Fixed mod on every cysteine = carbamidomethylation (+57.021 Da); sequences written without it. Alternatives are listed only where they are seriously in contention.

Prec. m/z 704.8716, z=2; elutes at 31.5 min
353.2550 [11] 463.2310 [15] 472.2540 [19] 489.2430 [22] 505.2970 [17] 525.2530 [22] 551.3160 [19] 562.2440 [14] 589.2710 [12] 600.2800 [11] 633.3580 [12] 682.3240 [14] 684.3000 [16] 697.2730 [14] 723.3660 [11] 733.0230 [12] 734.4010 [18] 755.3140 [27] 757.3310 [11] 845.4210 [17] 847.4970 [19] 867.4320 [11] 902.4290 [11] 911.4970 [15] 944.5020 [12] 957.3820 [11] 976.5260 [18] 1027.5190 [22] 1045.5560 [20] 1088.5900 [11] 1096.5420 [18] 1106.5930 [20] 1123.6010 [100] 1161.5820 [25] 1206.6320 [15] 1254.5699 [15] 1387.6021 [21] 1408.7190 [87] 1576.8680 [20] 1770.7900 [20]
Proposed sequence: VWFELTQGSITK [good]
Formula: C66H101N15O19 | Precursor mass error: -7.9 ppm | Residues whose order the peaks leave open: V1-W2, G8-I10, T11-K12
Marked peaks: 505.2970 (y5), 633.3580 (y6), 734.4010 (y7), 847.4970 (y8), 976.5260 (y9), 1106.5930 (y10-NH3), 1123.6010 (y10), 1161.5820 (b10)

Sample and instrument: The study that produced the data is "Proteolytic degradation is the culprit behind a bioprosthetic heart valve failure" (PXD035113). Sample source (organism): Homo sapiens. The enzyme used for digestion was trypsin. Spectrometer: maXis.